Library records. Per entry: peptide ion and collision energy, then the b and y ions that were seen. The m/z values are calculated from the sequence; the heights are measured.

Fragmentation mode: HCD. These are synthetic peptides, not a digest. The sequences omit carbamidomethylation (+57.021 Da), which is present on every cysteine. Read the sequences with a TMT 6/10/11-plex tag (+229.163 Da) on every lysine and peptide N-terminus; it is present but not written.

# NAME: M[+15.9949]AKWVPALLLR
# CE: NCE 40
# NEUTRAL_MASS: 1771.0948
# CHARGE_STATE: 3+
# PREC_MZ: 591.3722
m/z = 175.119; intensity = 94; ann = y1+
m/z = 288.203; intensity = 8; ann = y2+
m/z = 341.734; intensity = 3; ann = y6++
m/z = 377.206; intensity = 4; ann = b1+
m/z = 401.287; intensity = 7; ann = y3+
m/z = 403.254; intensity = 6; ann = b3++
m/z = 496.294; intensity = 12; ann = b4++
m/z = 545.828; intensity = 21; ann = b5++
m/z = 585.408; intensity = 9; ann = y5+
m/z = 594.354; intensity = 2; ann = b6++
m/z = 629.873; intensity = 21; ann = b7++
m/z = 662.937; intensity = 17; ann = y9++
m/z = 682.461; intensity = 100; ann = y6+
m/z = 686.415; intensity = 11; ann = b8++
m/z = 698.456; intensity = 60; ann = y10++
m/z = 742.957; intensity = 2; ann = b9++
m/z = 781.529; intensity = 17; ann = y7+
m/z = 967.609; intensity = 26; ann = y8+
m/z = 1090.648; intensity = 2; ann = b5+

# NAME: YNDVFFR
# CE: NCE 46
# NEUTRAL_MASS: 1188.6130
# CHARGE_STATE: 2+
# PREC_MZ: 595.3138
m/z = 175.119; intensity = 73; ann = y1+
m/z = 322.187; intensity = 6; ann = y2+
m/z = 393.234; intensity = 10; ann = b1+
m/z = 469.256; intensity = 6; ann = y3+
m/z = 507.276; intensity = 18; ann = b2+
m/z = 568.324; intensity = 25; ann = y4+
m/z = 622.303; intensity = 100; ann = b3+
m/z = 721.372; intensity = 12; ann = b4+
m/z = 797.394; intensity = 3; ann = y6+
m/z = 868.440; intensity = 2; ann = b5+
m/z = 1015.509; intensity = 2; ann = b6+

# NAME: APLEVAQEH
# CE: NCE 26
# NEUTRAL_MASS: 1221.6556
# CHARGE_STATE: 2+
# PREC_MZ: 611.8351
m/z = 156.077; intensity = 100; ann = y1+
m/z = 285.119; intensity = 30; ann = y2+
m/z = 301.207; intensity = 24; ann = b1+
m/z = 413.178; intensity = 9; ann = y3+
m/z = 484.215; intensity = 14; ann = y4+
m/z = 511.344; intensity = 5; ann = b3+
m/z = 583.283; intensity = 7; ann = y5+
m/z = 640.387; intensity = 31; ann = b4+
m/z = 712.326; intensity = 1; ann = y6+
m/z = 739.455; intensity = 31; ann = b5+
m/z = 810.492; intensity = 31; ann = b6+
m/z = 922.463; intensity = 12; ann = y8+
m/z = 938.551; intensity = 32; ann = b7+
m/z = 1067.593; intensity = 59; ann = b8+